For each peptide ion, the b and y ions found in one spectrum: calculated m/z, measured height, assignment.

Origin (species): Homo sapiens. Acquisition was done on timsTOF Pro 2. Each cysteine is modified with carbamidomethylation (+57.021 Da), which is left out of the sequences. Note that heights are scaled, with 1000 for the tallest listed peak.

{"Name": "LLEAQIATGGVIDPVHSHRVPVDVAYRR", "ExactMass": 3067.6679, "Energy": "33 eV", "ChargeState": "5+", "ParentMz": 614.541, "peakList": {"332.698": [739, "y5²⁺"], "356.218": [710, "b3"], "390.212": [696, "y6²⁺"], "427.255": [870, "b4"], "494.283": [377, "y3"], "555.314": [841, "b5"], "664.389": [406, "y5"], "668.398": [174, "b6"], "684.386": [1000, "y11²⁺"], "727.902": [667, "y12²⁺"], "739.435": [464, "b7"], "779.416": [145, "y6"], "796.432": [753, "y13²⁺"], "851.462": [623, "b17²⁺"], "878.484": [478, "y7"], "894.492": [377, "y15²⁺"], "954.525": [841, "b10"], "975.537": [377, "y8"], "1008.548": [449, "y17²⁺"], "1074.605": [449, "y9"], "1086.593": [159, "y19²⁺"]}}

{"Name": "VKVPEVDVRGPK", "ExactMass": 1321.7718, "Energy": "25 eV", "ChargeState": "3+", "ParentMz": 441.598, "peakList": {"278.682": [439, "y5²⁺"], "327.239": [235, "b3"], "385.730": [242, "y7²⁺"], "424.292": [174, "b4"], "450.251": [348, "y8²⁺"], "457.288": [242, "y4"], "498.777": [1000, "y9²⁺"], "548.311": [515, "y10²⁺"], "556.357": [167, "y5"], "671.383": [182, "y6"], "770.452": [235, "y7"], "899.495": [462, "y8"], "996.547": [189, "y9"]}}

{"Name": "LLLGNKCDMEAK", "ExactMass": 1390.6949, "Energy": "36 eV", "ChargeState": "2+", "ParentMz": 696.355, "peakList": {"347.193": [594, "y3"], "397.281": [1000, "b4"], "478.233": [750, "y4"], "511.324": [375, "b5"], "593.260": [453, "y5"], "753.291": [156, "y6"], "799.449": [781, "b7"], "881.386": [328, "y7"], "914.476": [562, "b8"], "995.428": [172, "y8"], "1045.517": [484, "b9"], "1052.450": [328, "y9"], "1165.534": [172, "y10"], "1174.559": [156, "b10"], "1245.597": [156, "b11"], "1278.618": [156, "y11"]}}

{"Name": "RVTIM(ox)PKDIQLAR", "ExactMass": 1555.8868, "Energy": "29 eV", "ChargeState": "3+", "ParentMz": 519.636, "peakList": {"309.176": [311, "b5²⁺"], "357.224": [458, "b3"], "359.240": [58, "y3"], "422.256": [53, "y7²⁺"], "470.309": [874, "b4"], "470.782": [279, "y8²⁺"], "479.263": [163, "b8²⁺"], "487.299": [484, "y4"], "600.383": [800, "y5"], "617.344": [479, "b5"], "651.366": [274, "y11²⁺"], "700.900": [184, "y12²⁺"], "715.410": [600, "y6"], "842.492": [305, "b7"], "843.505": [58, "y7"], "940.557": [1000, "y8"], "957.519": [242, "b8"], "1087.593": [53, "y9"]}}

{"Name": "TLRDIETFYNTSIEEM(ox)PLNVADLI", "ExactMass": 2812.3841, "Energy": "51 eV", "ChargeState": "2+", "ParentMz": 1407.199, "peakList": {"530.318": [612, "y5"], "829.441": [510, "b7"], "854.498": [204, "y8"], "1354.664": [673, "b11"], "1554.780": [1000, "b13"]}}